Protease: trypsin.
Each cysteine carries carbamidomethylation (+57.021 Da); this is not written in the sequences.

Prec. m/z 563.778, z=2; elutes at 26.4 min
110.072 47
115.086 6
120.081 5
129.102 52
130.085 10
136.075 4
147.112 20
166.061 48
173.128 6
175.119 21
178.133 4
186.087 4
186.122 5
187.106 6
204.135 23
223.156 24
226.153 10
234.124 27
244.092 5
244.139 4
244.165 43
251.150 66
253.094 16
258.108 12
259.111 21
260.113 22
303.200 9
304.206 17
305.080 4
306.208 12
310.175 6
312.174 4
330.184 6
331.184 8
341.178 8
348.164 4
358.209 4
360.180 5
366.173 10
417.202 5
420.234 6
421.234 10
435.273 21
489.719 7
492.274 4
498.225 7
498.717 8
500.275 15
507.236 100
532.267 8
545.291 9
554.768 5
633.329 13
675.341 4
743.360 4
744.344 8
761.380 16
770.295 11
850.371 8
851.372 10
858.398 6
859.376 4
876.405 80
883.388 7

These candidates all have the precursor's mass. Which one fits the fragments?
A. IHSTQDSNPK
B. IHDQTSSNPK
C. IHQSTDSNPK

Answer: B
Count the b and y ions that match: 7 for A, 11 for B and 7 for C.

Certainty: confident
What each peak is: 147.112 y(1), 244.165 y(2), 358.209 y(3), 532.267 y(5), 633.329 y(6), 761.380 y(7), 876.405 y(8), 507.236 y(9)^2, 251.150 b(2), 366.173 b(3), 883.388 b(8), 129.102 y(1)-H2O, 130.085 y(1)-NH3, 226.153 y(2)-H2O, 341.178 y(3)-NH3, 743.360 y(7)-H2O, 744.344 y(7)-NH3, 858.398 y(8)-H2O, 859.376 y(8)-NH3, 498.225 y(9)-H2O^2, 498.717 y(9)-NH3^2, 348.164 b(3)-H2O, 223.156 a(2), 554.768 parent-H2O^2, 244.092 DQ internal, 253.094 HD internal, 110.072 immonium H